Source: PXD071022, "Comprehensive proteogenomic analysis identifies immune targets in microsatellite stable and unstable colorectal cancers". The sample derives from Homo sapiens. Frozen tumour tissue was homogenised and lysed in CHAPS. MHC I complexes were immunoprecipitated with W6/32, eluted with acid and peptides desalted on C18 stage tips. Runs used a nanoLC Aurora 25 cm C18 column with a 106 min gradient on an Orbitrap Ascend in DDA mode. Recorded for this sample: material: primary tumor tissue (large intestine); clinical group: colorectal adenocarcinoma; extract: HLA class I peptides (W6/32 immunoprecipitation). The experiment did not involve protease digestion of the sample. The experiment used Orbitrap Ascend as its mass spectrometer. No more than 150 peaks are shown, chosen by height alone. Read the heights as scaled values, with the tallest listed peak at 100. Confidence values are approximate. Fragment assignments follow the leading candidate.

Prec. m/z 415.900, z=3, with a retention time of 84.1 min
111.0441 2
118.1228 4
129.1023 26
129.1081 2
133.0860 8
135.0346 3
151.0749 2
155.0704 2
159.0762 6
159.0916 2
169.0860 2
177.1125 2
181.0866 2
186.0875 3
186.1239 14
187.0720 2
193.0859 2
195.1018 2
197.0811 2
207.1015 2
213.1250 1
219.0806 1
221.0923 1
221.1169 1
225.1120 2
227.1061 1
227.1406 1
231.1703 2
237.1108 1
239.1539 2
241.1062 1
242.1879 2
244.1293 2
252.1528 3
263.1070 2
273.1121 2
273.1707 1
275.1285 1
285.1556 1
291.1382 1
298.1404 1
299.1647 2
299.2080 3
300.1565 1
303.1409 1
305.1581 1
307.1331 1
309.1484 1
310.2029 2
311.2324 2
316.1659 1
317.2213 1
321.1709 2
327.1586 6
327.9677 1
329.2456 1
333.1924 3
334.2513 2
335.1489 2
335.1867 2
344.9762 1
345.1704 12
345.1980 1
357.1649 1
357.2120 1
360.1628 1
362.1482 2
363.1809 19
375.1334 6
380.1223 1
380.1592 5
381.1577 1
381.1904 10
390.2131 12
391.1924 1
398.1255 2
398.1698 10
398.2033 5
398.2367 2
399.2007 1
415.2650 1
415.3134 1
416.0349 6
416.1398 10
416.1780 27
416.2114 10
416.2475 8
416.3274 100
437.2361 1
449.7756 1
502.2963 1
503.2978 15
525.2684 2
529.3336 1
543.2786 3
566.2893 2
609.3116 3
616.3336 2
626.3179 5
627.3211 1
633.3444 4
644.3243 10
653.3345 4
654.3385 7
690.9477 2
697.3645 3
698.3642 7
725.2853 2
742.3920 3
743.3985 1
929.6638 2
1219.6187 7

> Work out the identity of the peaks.
159.0762 a2, 159.0916 W immonium, 187.0720 b2, 252.1528 y4++, 300.1565 b3, 316.1659 y2-NH3, 333.1924 y2, 390.2131 y3, 503.2978 y4, 525.2684 b5-H2O, 543.2786 b5, 616.3336 a6, 626.3179 b6-H2O, 627.3211 b6-H2O isotope, 644.3243 b6

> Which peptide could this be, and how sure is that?
DAIKDTVLGKW (confidence 99%)